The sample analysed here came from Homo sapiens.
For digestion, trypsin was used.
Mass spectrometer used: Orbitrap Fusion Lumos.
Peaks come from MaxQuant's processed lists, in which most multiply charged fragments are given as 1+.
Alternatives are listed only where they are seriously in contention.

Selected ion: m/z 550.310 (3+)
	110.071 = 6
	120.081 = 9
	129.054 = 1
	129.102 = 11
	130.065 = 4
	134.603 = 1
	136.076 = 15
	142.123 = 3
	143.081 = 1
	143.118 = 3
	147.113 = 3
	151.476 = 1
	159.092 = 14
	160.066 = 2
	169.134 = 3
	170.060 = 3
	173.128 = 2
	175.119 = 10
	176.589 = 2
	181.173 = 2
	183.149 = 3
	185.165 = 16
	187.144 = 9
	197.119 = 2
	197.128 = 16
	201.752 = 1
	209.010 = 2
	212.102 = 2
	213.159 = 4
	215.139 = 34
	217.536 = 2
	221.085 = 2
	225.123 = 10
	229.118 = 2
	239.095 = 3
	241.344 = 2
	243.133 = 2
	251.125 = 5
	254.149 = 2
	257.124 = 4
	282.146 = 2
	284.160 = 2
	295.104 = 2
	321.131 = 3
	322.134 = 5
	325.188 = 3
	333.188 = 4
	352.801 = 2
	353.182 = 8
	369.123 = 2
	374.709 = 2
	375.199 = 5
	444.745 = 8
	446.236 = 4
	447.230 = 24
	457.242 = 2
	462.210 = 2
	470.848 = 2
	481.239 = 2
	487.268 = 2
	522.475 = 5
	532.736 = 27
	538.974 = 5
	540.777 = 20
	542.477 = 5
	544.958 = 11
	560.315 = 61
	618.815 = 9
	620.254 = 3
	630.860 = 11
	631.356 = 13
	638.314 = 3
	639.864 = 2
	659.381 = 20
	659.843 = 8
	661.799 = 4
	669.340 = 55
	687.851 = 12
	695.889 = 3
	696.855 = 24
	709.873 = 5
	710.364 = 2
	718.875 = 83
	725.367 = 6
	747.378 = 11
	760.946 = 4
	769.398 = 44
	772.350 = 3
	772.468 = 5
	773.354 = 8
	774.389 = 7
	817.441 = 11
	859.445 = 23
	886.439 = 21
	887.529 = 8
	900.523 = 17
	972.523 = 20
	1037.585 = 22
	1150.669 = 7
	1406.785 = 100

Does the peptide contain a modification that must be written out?
No modification to report.

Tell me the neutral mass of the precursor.
That works out to 1647.908 Da: (m/z − 1.00728) × 3.

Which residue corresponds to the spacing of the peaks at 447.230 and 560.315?
The separation is 113.085, consistent with leucine or isoleucine (L/I) at residue mass 113.084.

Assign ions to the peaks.
1406.79 [y13]; 560.32 [y5]; 215.14 [a2]; 447.23 [y4]; 859.45 [b8-H2O]; 1037.59 [y9]; 659.38 [y6]; 972.52 [b9-H2O]; 900.52 [y8]; 185.17 [internal-LV-CO]; 631.36 [y11-NH3^2]; 630.86 [y11-H2O^2]; 175.12 [y1]; 225.12 [b2-H2O]; 353.18 [b4-H2O]; 1150.67 [y10]; 110.07 [imm. H]; 375.20 [b7^2]; 772.47 [y7]; 333.19 [y3]; 257.12 [internal-GAQ]; 213.16 [internal-LV]; 282.15 [b3-H2O]; 639.86 [y11^2]; 481.24 [b5-H2O]; 243.13 [b2]

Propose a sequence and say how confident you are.
ELGAQLHQLVLNSAR
Assignment confidence: firm

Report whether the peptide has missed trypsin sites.
No, none.